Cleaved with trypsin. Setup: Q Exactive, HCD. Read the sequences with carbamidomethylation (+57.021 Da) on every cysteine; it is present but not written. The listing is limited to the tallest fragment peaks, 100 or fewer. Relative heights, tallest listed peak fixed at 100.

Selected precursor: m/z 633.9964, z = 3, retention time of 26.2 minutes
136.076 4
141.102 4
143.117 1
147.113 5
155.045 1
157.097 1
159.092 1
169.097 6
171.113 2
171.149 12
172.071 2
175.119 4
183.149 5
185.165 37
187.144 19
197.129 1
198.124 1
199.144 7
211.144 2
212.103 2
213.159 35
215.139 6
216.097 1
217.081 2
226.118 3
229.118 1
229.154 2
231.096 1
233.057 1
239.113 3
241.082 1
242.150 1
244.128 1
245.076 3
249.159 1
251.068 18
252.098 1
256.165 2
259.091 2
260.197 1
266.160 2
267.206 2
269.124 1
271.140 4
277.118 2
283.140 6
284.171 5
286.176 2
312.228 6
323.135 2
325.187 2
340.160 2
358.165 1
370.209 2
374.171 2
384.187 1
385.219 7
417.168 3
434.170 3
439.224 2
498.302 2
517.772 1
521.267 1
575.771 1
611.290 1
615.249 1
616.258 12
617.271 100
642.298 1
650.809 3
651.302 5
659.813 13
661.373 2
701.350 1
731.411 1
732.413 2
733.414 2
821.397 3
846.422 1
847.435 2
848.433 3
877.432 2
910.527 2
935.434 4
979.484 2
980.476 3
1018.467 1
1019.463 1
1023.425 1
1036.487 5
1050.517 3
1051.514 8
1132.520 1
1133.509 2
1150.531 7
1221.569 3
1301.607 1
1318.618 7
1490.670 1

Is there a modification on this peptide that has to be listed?
No, none to report.

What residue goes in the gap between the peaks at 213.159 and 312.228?
The spacing of 99.069 matches valine (V), whose residue mass is 99.068.

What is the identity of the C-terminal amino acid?
K = lysine.

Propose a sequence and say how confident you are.
VLVVGNPANTNCYITHK
Posterior probability: 99%

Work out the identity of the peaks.
185.17 = a2+; 213.16 = b2+; 659.81 = y11++; 1318.62 = y11+; 385.22 = y3+; 1150.53 = y9+; 312.23 = b3+; 283.14 = int NPA; 651.30 = y11-NH3++; 284.17 = y2+; 147.11 = y1+; 1036.49 = y8+; 935.43 = y7+; 136.08 = Imm-Y; 271.14 = int VGN; 650.81 = y11-H2O++; 821.40 = y6+; 1221.57 = y10+; 498.30 = y4+; 370.21 = int VVGN; 1133.51 = y9-NH3+; 266.16 = y2-H2O+; 256.17 = int VVG; 877.43 = b16++; 340.16 = int GNPA; 269.12 = int GNP; 575.77 = y9++; 611.29 = y10++; 1019.46 = y8-NH3+; 1018.47 = y8-H2O+; 384.19 = int PANT; 1132.52 = y9-H2O+

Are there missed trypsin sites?
Zero.